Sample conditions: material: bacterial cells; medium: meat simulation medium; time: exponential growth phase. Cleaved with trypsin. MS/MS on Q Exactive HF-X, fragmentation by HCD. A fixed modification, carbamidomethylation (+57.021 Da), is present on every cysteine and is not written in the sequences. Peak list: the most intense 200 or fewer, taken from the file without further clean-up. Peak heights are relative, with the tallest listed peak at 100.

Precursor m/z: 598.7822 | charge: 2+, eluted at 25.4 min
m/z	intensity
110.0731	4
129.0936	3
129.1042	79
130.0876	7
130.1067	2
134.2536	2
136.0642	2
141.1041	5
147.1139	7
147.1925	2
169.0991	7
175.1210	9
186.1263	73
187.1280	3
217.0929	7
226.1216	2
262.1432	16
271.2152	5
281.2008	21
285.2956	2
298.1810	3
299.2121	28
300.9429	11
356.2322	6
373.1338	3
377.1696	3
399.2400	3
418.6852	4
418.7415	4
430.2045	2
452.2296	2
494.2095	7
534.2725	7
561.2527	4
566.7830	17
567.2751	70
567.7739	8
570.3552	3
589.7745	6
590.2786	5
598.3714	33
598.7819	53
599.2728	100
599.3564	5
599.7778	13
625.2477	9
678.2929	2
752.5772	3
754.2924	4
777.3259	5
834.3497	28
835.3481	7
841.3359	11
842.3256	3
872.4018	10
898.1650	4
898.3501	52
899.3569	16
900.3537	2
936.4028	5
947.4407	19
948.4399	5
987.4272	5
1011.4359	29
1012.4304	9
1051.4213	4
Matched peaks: y1 = 175.1210; y4 = 494.2095; y5 = 625.2477; y6 = 754.2924; y7 = 841.3359; y8 = 898.3501; y9 = 1011.4359; b2 = 186.1263; b3 = 299.2121; b4 = 356.2322; y5-CH4SO = 561.2527; y7-CH4SO = 777.3259; y8-CH4SO = 834.3497; y9-CH4SO = 947.4407; b2-NH3 = 169.0991; b3-H2O = 281.2008; a3 = 271.2152; p-CH4SO²⁺ = 566.7830; p-H2O²⁺ = 589.7745; p²⁺ = 598.7819; b2 M+1 = 187.1280; p-H2O²⁺ M+1 = 590.2786; y8-CH4SO M+1 = 835.3481; y8 M+1 = 899.3569; y8 M+2 = 900.3537; y9-CH4SO M+1 = 948.4399; y9 M+1 = 1012.4304
Likeliest peptide: GKIGSEMGM(ox)DR
Estimated probability: 95%
Calculated mass: 1195.5325 Da
Error: +14.4 ppm
Backbone bonds with an ion: 7 of 10
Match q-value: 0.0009
Order not fixed by the main ion series: G1-K2, G8-D10